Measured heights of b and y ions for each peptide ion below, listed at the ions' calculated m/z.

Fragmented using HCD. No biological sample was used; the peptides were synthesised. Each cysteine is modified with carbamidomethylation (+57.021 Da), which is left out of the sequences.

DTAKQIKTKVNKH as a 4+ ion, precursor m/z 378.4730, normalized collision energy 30
mz 156.08 intens 999 (y(1))
mz 432.27 intens 529 (y(11)^3)
mz 408.59 intens 230 (y(10)^3)
mz 548.34 intens 210 (y(9)^2)
mz 363.72 intens 150 (y(6)^2)
mz 217.08 intens 130 (b(2))
mz 427.76 intens 130 (y(7)^2)
mz 465.95 intens 130 (y(12)^3)
mz 484.31 intens 120 (y(8)^2)
mz 497.28 intens 120 (y(4))
mz 398.21 intens 110 (y(3))
mz 612.38 intens 100 (y(10)^2)
mz 726.43 intens 90 (y(6))
mz 544.27 intens 50 (b(5))
mz 625.38 intens 50 (y(5))
mz 284.17 intens 40 (y(2))
mz 854.52 intens 40 (y(7))
mz 249.15 intens 30 (y(4)^2)
mz 313.19 intens 30 (y(5)^2)
mz 452.61 intens 30 (b(12)^3)
mz 416.21 intens 20 (b(4))
mz 647.90 intens 20 (y(11)^2)
mz 285.51 intens 10 (y(7)^3)
mz 323.21 intens 10 (y(8)^3)
mz 507.80 intens 10 (b(9)^2)

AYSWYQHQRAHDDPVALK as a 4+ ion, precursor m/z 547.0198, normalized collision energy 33
mz 650.99 intens 999 (y(16)^3)
mz 527.36 intens 945 (y(5))
mz 839.43 intens 717 (y(14)^2)
mz 147.11 intens 608 (y(1))
mz 693.87 intens 489 (y(12)^2)
mz 235.11 intens 369 (b(2))
mz 260.20 intens 358 (y(2))
mz 331.23 intens 337 (y(3))
mz 559.95 intens 304 (y(14)^3)
mz 621.98 intens 293 (y(15)^3)
mz 757.89 intens 250 (y(13)^2)
mz 625.34 intens 195 (y(11)^2)
mz 642.38 intens 163 (y(6))
mz 705.34 intens 152 (y(17)^3)
mz 757.41 intens 87 (y(7))
mz 927.92 intens 87 (b(15)^2)
mz 430.30 intens 65 (y(4))
mz 561.31 intens 65 (y(10)^2)
mz 829.86 intens 65 (b(13)^2)
mz 894.47 intens 65 (y(8))
mz 932.47 intens 54 (y(15)^2)
mz 1057.51 intens 54 (y(17)^2)
mz 462.91 intens 33 (y(12)^3)
mz 508.22 intens 33 (b(4))
mz 447.74 intens 22 (y(8)^2)
mz 965.51 intens 22 (y(9))
mz 975.98 intens 22 (y(16)^2)

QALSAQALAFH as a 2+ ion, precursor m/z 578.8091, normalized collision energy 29
mz 156.08 intens 999 (y(1))
mz 844.43 intens 869 (y(8))
mz 200.10 intens 659 (b(2))
mz 303.15 intens 649 (y(2))
mz 558.30 intens 599 (y(5))
mz 957.52 intens 579 (y(9))
mz 757.40 intens 539 (y(7))
mz 313.19 intens 480 (b(3))
mz 686.36 intens 420 (y(6))
mz 487.27 intens 370 (y(4))
mz 374.18 intens 200 (y(3))
mz 1028.55 intens 110 (y(10))
mz 471.26 intens 100 (b(5))
mz 670.35 intens 90 (b(7))
mz 343.68 intens 70 (y(6)^2)
mz 400.22 intens 70 (b(4))
mz 479.26 intens 70 (y(9)^2)
mz 422.72 intens 40 (y(8)^2)
mz 379.20 intens 20 (y(7)^2)
mz 599.31 intens 20 (b(6))

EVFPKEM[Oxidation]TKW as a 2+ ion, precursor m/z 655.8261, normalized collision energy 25
mz 935.47 intens 999 (y(7))
mz 541.77 intens 909 (y(8)^2)
mz 229.12 intens 699 (b(2))
mz 468.24 intens 470 (y(7)^2)
mz 1082.53 intens 290 (y(8))
mz 376.19 intens 160 (b(3))
mz 205.10 intens 150 (y(1))
mz 553.78 intens 120 (b(9)^2)
mz 591.30 intens 110 (y(9)^2)
mz 333.19 intens 80 (y(2))
mz 838.41 intens 70 (y(6))
mz 978.46 intens 70 (b(8))
mz 710.32 intens 60 (y(5))
mz 877.41 intens 60 (b(7))
mz 1106.56 intens 60 (b(9))
mz 419.71 intens 40 (y(6)^2)
mz 581.28 intens 40 (y(4))
mz 434.24 intens 30 (y(3))
mz 730.38 intens 20 (b(6))